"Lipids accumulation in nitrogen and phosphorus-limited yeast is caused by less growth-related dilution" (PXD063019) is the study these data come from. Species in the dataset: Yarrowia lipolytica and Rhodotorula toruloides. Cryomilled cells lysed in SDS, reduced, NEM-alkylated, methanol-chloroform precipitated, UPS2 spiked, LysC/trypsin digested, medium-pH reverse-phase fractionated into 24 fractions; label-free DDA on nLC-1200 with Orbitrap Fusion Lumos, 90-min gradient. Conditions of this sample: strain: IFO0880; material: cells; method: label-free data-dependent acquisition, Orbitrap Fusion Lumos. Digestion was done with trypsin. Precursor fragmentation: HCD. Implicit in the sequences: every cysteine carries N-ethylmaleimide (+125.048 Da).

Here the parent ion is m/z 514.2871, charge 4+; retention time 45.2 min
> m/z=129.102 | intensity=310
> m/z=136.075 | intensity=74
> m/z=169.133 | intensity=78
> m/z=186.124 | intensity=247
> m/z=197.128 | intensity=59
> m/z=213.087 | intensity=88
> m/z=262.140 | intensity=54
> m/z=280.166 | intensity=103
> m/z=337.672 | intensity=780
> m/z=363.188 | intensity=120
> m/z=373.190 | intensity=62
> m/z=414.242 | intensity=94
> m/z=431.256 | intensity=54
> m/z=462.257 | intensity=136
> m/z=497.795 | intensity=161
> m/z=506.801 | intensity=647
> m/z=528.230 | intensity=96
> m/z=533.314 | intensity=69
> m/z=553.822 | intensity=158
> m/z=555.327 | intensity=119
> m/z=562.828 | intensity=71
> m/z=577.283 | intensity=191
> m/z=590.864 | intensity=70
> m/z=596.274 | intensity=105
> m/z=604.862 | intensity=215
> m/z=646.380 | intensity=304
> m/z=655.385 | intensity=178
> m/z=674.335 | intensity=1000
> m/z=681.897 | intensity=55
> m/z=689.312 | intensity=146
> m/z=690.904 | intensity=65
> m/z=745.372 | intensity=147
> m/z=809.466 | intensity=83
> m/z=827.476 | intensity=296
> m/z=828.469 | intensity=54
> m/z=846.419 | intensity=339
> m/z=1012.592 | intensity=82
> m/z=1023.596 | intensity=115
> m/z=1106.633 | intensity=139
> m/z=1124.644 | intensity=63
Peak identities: 129.102: y1-H2O; 136.075: Imm-Y; 169.133: int. PV-CO; 186.124: b2; 197.128: int. PV; 213.087: int. PD; 262.140: y2; 337.672: y6++; 363.188: y3; 373.190: y7++; 462.257: y4; 497.795: b9-H2O++; 506.801: b9++; 528.230: int. PDVTD; 555.327: b10++; 577.283: y5; 604.862: b11++; 646.380: b12-H2O++; 655.385: b12++; 674.335: y6; 681.897: b13-H2O++; 690.904: b13++; 745.372: y7; 846.419: y8; 1012.592: b9
Hits:
* GKPVIRPYTPVTAPDVTDK	firm, 99%
Modified residues: none; Elemental formula: C93H152N24O28; Calculated monoisotopic mass: 2053.1208 Da; Error: -0.7 ppm; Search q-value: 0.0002; Measured neutral mass: 2053.119 Da